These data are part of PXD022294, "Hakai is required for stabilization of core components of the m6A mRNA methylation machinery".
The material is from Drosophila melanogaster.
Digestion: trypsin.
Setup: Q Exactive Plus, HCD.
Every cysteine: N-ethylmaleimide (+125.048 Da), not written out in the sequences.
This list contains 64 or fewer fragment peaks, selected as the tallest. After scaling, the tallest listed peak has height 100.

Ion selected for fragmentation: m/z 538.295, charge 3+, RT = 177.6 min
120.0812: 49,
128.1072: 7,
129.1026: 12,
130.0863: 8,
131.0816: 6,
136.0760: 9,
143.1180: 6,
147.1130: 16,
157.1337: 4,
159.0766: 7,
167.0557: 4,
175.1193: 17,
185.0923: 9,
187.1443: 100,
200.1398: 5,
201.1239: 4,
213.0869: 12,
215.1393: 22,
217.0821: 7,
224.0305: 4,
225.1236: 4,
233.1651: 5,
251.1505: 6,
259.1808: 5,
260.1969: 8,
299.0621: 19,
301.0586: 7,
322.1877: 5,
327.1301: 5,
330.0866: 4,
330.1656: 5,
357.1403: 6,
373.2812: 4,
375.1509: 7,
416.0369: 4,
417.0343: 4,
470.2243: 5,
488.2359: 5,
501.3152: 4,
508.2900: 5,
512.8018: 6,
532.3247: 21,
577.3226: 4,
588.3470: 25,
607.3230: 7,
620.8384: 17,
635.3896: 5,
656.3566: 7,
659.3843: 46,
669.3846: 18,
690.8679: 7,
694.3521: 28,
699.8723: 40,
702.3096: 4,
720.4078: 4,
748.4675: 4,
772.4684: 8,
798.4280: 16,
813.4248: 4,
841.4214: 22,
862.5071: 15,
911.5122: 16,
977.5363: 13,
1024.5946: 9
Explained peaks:
- y1, 175.12
- y4, 532.32
- y5, 669.38
- y6, 798.43
- y7, 911.51
- y8, 1024.59
- y8^2+, 512.80
- y9^2+, 577.32
- y10^2+, 620.84
- y11^2+, 656.36
- y12^2+, 699.87
- b2, 215.14
- y12-18^2+, 690.87
- a2, 187.14
- int SA-28, 131.08
- int SA, 159.08
- int LS, 201.12
- int SE, 217.08
- int SEL, 330.17
- int SASE, 375.15
- imm. F, 120.08
What it could be:
#1 TLSASELLEHPFLR [0.99]
Molecular formula: C73H117N19O22 | Bond coverage: 10 of 13 | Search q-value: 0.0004 | Protein match: non-specific serine/threonine protein kinase (Gcn2, A0A0B4KHX7) | Protein's organism: Drosophila melanogaster | Order taken from the database: T1-L2, P11-L13